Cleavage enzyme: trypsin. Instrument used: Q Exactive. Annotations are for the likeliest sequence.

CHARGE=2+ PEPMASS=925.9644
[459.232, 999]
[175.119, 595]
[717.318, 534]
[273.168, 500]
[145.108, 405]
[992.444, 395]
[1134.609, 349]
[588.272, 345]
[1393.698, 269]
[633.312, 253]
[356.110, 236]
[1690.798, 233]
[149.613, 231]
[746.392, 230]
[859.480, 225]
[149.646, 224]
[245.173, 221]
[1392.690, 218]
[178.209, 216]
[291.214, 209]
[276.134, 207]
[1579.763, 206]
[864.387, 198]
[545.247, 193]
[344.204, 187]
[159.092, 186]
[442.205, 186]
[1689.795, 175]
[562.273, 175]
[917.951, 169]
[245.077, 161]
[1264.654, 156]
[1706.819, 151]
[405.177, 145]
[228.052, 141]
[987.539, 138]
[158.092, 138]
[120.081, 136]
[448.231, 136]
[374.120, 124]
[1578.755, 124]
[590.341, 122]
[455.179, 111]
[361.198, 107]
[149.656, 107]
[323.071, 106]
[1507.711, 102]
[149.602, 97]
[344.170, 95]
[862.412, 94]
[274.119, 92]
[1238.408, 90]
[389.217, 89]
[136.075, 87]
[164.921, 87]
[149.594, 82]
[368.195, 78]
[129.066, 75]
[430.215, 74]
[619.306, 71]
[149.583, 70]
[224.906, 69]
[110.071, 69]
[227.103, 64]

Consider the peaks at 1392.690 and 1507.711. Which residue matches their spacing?
Difference 115.021, in line with aspartate (D) (residue mass 115.027).

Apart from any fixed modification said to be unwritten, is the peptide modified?
Yes. To be listed: an iTRAQ 4-plex tag on the N-terminus.

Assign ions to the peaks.
175.12 -> y1; 361.20 -> y2; 448.23 -> y3; 562.27 -> y4; 633.31 -> y5; 746.39 -> y6; 859.48 -> y7; 987.54 -> y8; 1134.61 -> y9; 1392.69 -> y11; 1507.71 -> y12; 1578.76 -> y13; 273.17 -> b1; 344.20 -> b2; 459.23 -> b3; 588.27 -> b4; 717.32 -> b5; 864.39 -> b6; 992.44 -> b7; 158.09 -> y1-NH3; 344.17 -> y2-NH3; 430.22 -> y3-H2O; 545.25 -> y4-NH3; 442.21 -> b3-NH3; 245.17 -> a1; 245.08 -> int. DE; 274.12 -> int. SW; 276.13 -> int. FQ; 356.11 -> int. DEE-H2O; 374.12 -> int. DEE; 389.22 -> int. FQI; 405.18 -> int. EFQ; 120.08 -> immonium F; 159.09 -> immonium W; 145.11 -> cleaved tag; 1393.70 -> y11 iso1; 1579.76 -> y13 iso1

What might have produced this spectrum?
(+144.10)-QADEEFQILANSWR
Chance of being right: 99%

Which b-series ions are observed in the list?
b1, b2, b3, b4, b5, b6 and b7.

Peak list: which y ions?
y1, y2, y3, y4, y5, y6, y7, y8, y9, y11, y12 and y13.